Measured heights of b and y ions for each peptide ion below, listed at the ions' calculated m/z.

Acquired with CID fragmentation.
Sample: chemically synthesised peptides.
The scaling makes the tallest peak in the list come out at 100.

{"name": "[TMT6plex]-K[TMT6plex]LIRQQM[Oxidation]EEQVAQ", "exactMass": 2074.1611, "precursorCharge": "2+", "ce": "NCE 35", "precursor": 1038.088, "peaks": [
  {"moz": 587.428, "relInt": 7, "ann": "b1"},
  {"moz": 613.411, "relInt": 3, "ann": "b6^2+"},
  {"moz": 686.929, "relInt": 2, "ann": "b7^2+"},
  {"moz": 700.512, "relInt": 3, "ann": "b2"},
  {"moz": 751.450, "relInt": 11, "ann": "b8^2+"},
  {"moz": 813.596, "relInt": 7, "ann": "b3"},
  {"moz": 815.971, "relInt": 25, "ann": "b9^2+"},
  {"moz": 850.361, "relInt": 1, "ann": "y7"},
  {"moz": 880.000, "relInt": 77, "ann": "b10^2+"},
  {"moz": 929.535, "relInt": 88, "ann": "b11^2+"},
  {"moz": 965.053, "relInt": 100, "ann": "b12^2+"},
  {"moz": 969.697, "relInt": 6, "ann": "b4"},
  {"moz": 978.420, "relInt": 2, "ann": "y8"},
  {"moz": 1097.756, "relInt": 3, "ann": "b5"},
  {"moz": 1225.814, "relInt": 5, "ann": "b6"},
  {"moz": 1262.579, "relInt": 3, "ann": "y10"},
  {"moz": 1372.850, "relInt": 1, "ann": "b7"},
  {"moz": 1375.663, "relInt": 1, "ann": "y11"},
  {"moz": 1488.748, "relInt": 3, "ann": "y12"},
  {"moz": 1501.892, "relInt": 1, "ann": "b8"},
  {"moz": 1630.935, "relInt": 3, "ann": "b9"},
  {"moz": 1758.994, "relInt": 1, "ann": "b10"},
  {"moz": 1858.062, "relInt": 2, "ann": "b11"}
]}

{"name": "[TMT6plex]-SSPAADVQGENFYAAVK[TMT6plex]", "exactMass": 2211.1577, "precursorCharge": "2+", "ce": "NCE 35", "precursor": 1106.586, "peaks": [
  {"moz": 317.202, "relInt": 2, "ann": "b1"},
  {"moz": 376.276, "relInt": 32, "ann": "y1"},
  {"moz": 404.234, "relInt": 12, "ann": "b2"},
  {"moz": 475.344, "relInt": 15, "ann": "y2"},
  {"moz": 501.287, "relInt": 2, "ann": "b3"},
  {"moz": 546.381, "relInt": 25, "ann": "y3"},
  {"moz": 572.324, "relInt": 16, "ann": "b4"},
  {"moz": 617.418, "relInt": 20, "ann": "y4"},
  {"moz": 643.361, "relInt": 15, "ann": "b5"},
  {"moz": 758.388, "relInt": 100, "ann": "b6"},
  {"moz": 780.482, "relInt": 22, "ann": "y5"},
  {"moz": 785.409, "relInt": 1, "ann": "y12^2+"},
  {"moz": 856.446, "relInt": 2, "ann": "y14^2+"},
  {"moz": 857.457, "relInt": 21, "ann": "b7"},
  {"moz": 904.973, "relInt": 6, "ann": "y15^2+"},
  {"moz": 927.550, "relInt": 15, "ann": "y6"},
  {"moz": 985.515, "relInt": 29, "ann": "b8"},
  {"moz": 1041.593, "relInt": 38, "ann": "y7"},
  {"moz": 1042.537, "relInt": 24, "ann": "b9"},
  {"moz": 1170.636, "relInt": 8, "ann": "y8"},
  {"moz": 1171.579, "relInt": 22, "ann": "b10"},
  {"moz": 1227.657, "relInt": 34, "ann": "y9"},
  {"moz": 1285.622, "relInt": 10, "ann": "b11"},
  {"moz": 1355.716, "relInt": 21, "ann": "y10"},
  {"moz": 1432.691, "relInt": 11, "ann": "b12"},
  {"moz": 1454.784, "relInt": 62, "ann": "y11"},
  {"moz": 1569.811, "relInt": 11, "ann": "y12"},
  {"moz": 1595.754, "relInt": 10, "ann": "b13"},
  {"moz": 1640.848, "relInt": 6, "ann": "y13"},
  {"moz": 1666.791, "relInt": 17, "ann": "b14"},
  {"moz": 1711.885, "relInt": 2, "ann": "y14"},
  {"moz": 1737.828, "relInt": 9, "ann": "b15"},
  {"moz": 1808.938, "relInt": 17, "ann": "y15"},
  {"moz": 1836.897, "relInt": 17, "ann": "b16"},
  {"moz": 1895.970, "relInt": 3, "ann": "y16"}
]}

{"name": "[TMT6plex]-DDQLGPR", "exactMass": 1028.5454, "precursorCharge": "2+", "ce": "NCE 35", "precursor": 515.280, "peaks": [
  {"moz": 175.119, "relInt": 4, "ann": "y1"},
  {"moz": 272.172, "relInt": 3, "ann": "y2"},
  {"moz": 329.193, "relInt": 6, "ann": "y3"},
  {"moz": 345.197, "relInt": 22, "ann": "b1"},
  {"moz": 442.277, "relInt": 8, "ann": "y4"},
  {"moz": 460.224, "relInt": 100, "ann": "b2"},
  {"moz": 570.336, "relInt": 89, "ann": "y5"},
  {"moz": 588.283, "relInt": 18, "ann": "b3"},
  {"moz": 685.363, "relInt": 24, "ann": "y6"},
  {"moz": 701.367, "relInt": 25, "ann": "b4"},
  {"moz": 758.388, "relInt": 31, "ann": "b5"},
  {"moz": 855.441, "relInt": 5, "ann": "b6"}
]}

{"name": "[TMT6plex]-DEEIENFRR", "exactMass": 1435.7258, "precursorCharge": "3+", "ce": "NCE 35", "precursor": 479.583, "peaks": [
  {"moz": 175.119, "relInt": 16, "ann": "y1"},
  {"moz": 239.648, "relInt": 4, "ann": "y3^2+"},
  {"moz": 296.669, "relInt": 64, "ann": "y4^2+"},
  {"moz": 331.220, "relInt": 3, "ann": "y2"},
  {"moz": 345.197, "relInt": 19, "ann": "b1"},
  {"moz": 361.191, "relInt": 5, "ann": "y5^2+"},
  {"moz": 417.733, "relInt": 100, "ann": "y6^2+"},
  {"moz": 546.775, "relInt": 39, "ann": "y8^2+"},
  {"moz": 592.331, "relInt": 7, "ann": "y4"},
  {"moz": 603.282, "relInt": 98, "ann": "b3"},
  {"moz": 631.814, "relInt": 40, "ann": "b8^2+"},
  {"moz": 716.366, "relInt": 21, "ann": "b4"},
  {"moz": 721.374, "relInt": 2, "ann": "y5"},
  {"moz": 845.409, "relInt": 18, "ann": "b5"},
  {"moz": 959.452, "relInt": 3, "ann": "b6"}
]}

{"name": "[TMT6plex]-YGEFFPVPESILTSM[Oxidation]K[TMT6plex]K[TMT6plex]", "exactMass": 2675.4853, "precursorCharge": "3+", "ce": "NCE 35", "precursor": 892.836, "peaks": [
  {"moz": 376.276, "relInt": 20, "ann": "y1"},
  {"moz": 579.298, "relInt": 40, "ann": "b3"},
  {"moz": 726.366, "relInt": 40, "ann": "b4"},
  {"moz": 873.434, "relInt": 100, "ann": "b5"},
  {"moz": 902.536, "relInt": 20, "ann": "y12^2+"},
  {"moz": 967.601, "relInt": 20, "ann": "y4"},
  {"moz": 976.071, "relInt": 40, "ann": "y13^2+"},
  {"moz": 1049.605, "relInt": 20, "ann": "y14^2+"},
  {"moz": 1068.649, "relInt": 20, "ann": "y5"},
  {"moz": 1069.556, "relInt": 100, "ann": "b7"}
]}

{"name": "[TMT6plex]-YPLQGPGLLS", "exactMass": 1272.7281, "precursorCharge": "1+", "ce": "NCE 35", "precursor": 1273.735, "peaks": [
  {"moz": 393.234, "relInt": 10, "ann": "b1"},
  {"moz": 486.292, "relInt": 4, "ann": "y5"},
  {"moz": 490.286, "relInt": 3, "ann": "b2"},
  {"moz": 543.314, "relInt": 6, "ann": "y6"},
  {"moz": 603.370, "relInt": 15, "ann": "b3"},
  {"moz": 671.372, "relInt": 3, "ann": "y7"},
  {"moz": 731.429, "relInt": 52, "ann": "b4"},
  {"moz": 788.450, "relInt": 35, "ann": "b5"},
  {"moz": 881.509, "relInt": 56, "ann": "y9"},
  {"moz": 885.503, "relInt": 1, "ann": "b6"},
  {"moz": 942.525, "relInt": 10, "ann": "b7"},
  {"moz": 1055.609, "relInt": 64, "ann": "b8"},
  {"moz": 1168.693, "relInt": 100, "ann": "b9"}
]}

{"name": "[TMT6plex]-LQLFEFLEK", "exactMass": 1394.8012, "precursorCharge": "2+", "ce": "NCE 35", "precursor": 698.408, "peaks": [
  {"moz": 276.155, "relInt": 10, "ann": "y2"},
  {"moz": 343.254, "relInt": 5, "ann": "b1"},
  {"moz": 389.239, "relInt": 10, "ann": "y3"},
  {"moz": 463.255, "relInt": 1, "ann": "y7^2+"},
  {"moz": 471.313, "relInt": 12, "ann": "b2"},
  {"moz": 527.284, "relInt": 1, "ann": "y8^2+"},
  {"moz": 536.308, "relInt": 36, "ann": "y4"},
  {"moz": 584.397, "relInt": 27, "ann": "b3"},
  {"moz": 665.350, "relInt": 24, "ann": "y5"},
  {"moz": 731.465, "relInt": 20, "ann": "b4"},
  {"moz": 812.419, "relInt": 6, "ann": "y6"},
  {"moz": 860.508, "relInt": 100, "ann": "b5"},
  {"moz": 925.503, "relInt": 6, "ann": "y7"},
  {"moz": 1007.576, "relInt": 70, "ann": "b6"},
  {"moz": 1053.562, "relInt": 5, "ann": "y8"},
  {"moz": 1120.660, "relInt": 48, "ann": "b7"},
  {"moz": 1249.703, "relInt": 43, "ann": "b8"}
]}

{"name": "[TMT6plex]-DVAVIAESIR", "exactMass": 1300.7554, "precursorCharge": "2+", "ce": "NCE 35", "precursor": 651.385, "peaks": [
  {"moz": 288.203, "relInt": 4, "ann": "y2"},
  {"moz": 345.197, "relInt": 57, "ann": "b1"},
  {"moz": 375.235, "relInt": 62, "ann": "y3"},
  {"moz": 394.237, "relInt": 1, "ann": "y7^2+"},
  {"moz": 444.266, "relInt": 34, "ann": "b2"},
  {"moz": 479.290, "relInt": 4, "ann": "y9^2+"},
  {"moz": 504.278, "relInt": 10, "ann": "y4"},
  {"moz": 515.303, "relInt": 47, "ann": "b3"},
  {"moz": 575.315, "relInt": 24, "ann": "y5"},
  {"moz": 614.371, "relInt": 100, "ann": "b4"},
  {"moz": 688.399, "relInt": 31, "ann": "y6"},
  {"moz": 727.455, "relInt": 70, "ann": "b5"},
  {"moz": 787.467, "relInt": 32, "ann": "y7"},
  {"moz": 798.492, "relInt": 42, "ann": "b6"},
  {"moz": 858.504, "relInt": 57, "ann": "y8"},
  {"moz": 927.535, "relInt": 75, "ann": "b7"},
  {"moz": 957.573, "relInt": 59, "ann": "y9"},
  {"moz": 1014.567, "relInt": 24, "ann": "b8"},
  {"moz": 1127.651, "relInt": 8, "ann": "b9"}
]}

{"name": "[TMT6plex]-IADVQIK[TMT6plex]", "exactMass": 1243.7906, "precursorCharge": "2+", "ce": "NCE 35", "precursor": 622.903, "peaks": [
  {"moz": 343.254, "relInt": 20, "ann": "b1"},
  {"moz": 358.747, "relInt": 1, "ann": "y4^2+"},
  {"moz": 376.276, "relInt": 27, "ann": "y1"},
  {"moz": 414.291, "relInt": 11, "ann": "b2"},
  {"moz": 489.360, "relInt": 14, "ann": "y2"},
  {"moz": 529.318, "relInt": 100, "ann": "b3"},
  {"moz": 617.418, "relInt": 6, "ann": "y3"},
  {"moz": 628.387, "relInt": 4, "ann": "b4"},
  {"moz": 716.487, "relInt": 81, "ann": "y4"},
  {"moz": 756.445, "relInt": 20, "ann": "b5"},
  {"moz": 831.514, "relInt": 14, "ann": "y5"},
  {"moz": 869.529, "relInt": 13, "ann": "b6"},
  {"moz": 902.551, "relInt": 36, "ann": "y6"}
]}

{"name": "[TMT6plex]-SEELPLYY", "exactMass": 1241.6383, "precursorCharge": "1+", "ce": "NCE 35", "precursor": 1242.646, "peaks": [
  {"moz": 446.245, "relInt": 13, "ann": "b2"},
  {"moz": 555.281, "relInt": 2, "ann": "y4"},
  {"moz": 575.287, "relInt": 67, "ann": "b3"},
  {"moz": 668.365, "relInt": 1, "ann": "y5"},
  {"moz": 688.371, "relInt": 100, "ann": "b4"},
  {"moz": 785.424, "relInt": 15, "ann": "b5"},
  {"moz": 898.508, "relInt": 52, "ann": "b6"},
  {"moz": 1061.572, "relInt": 78, "ann": "b7"}
]}